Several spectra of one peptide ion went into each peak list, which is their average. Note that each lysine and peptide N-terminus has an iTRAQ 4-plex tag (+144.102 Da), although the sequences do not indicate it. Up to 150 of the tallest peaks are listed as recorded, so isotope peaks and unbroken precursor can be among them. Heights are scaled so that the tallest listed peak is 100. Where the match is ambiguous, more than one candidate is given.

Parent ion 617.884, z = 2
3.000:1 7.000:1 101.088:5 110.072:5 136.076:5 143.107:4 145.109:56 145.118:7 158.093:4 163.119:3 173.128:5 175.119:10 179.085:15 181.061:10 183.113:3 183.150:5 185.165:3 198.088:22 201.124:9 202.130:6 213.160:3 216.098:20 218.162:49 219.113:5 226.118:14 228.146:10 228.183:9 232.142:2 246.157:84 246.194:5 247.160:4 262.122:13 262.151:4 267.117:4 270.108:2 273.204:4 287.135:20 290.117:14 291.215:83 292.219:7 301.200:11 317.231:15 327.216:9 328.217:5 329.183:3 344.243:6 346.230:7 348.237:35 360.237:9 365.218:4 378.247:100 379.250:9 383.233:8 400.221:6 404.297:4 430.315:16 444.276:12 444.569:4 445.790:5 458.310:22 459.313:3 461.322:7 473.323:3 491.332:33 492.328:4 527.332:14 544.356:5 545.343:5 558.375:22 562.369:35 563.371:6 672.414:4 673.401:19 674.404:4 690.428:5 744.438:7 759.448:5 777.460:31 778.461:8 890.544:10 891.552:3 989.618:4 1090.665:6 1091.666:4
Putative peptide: TVISQALSK (very strong, 99%)
Molecular formula: C49[13C]6H99N13[15N]2O16 | Share of listed intensity explained: 72% | Protein: V-type proton ATPase catalytic subunit A (VHA-A, O23654)
Annotation: intact tag = 145.109, int IS-CO = 173.128, int IS-H2O = 183.113, int VI-CO = 185.165, int SQ-H2O = 198.088, int IS = 201.124, int VI = 213.160, int SQ = 216.098, a1 = 218.162, b1 = 246.157, b1 isotope = 247.160, y1-H2O = 273.204, int SQA = 287.135, y1 = 291.215, y1 isotope = 292.219, a2 = 317.231, b2-H2O = 327.216, b2-H2O isotope = 328.217, int ISQ = 329.183, y2-H2O = 360.237, y2 = 378.247, y2 isotope = 379.250, int ISQA = 400.221, a3 = 430.315, b3 = 458.310, b3 isotope = 459.313, y3-H2O = 473.323, y3 = 491.332, y3 isotope = 492.328, b4-H2O = 527.332, y4-H2O = 544.356, b4 = 545.343, y4 = 562.369, y4 isotope = 563.371, y5-H2O = 672.414, b5 = 673.401, b5 isotope = 674.404, y5 = 690.428, b6 = 744.438, y6-H2O = 759.448, y6 = 777.460, y6 isotope = 778.461, y7 = 890.544, y7 isotope = 891.552, y8 = 989.618

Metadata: Sample origin: Arabidopsis thaliana. Fragmentation by HCD.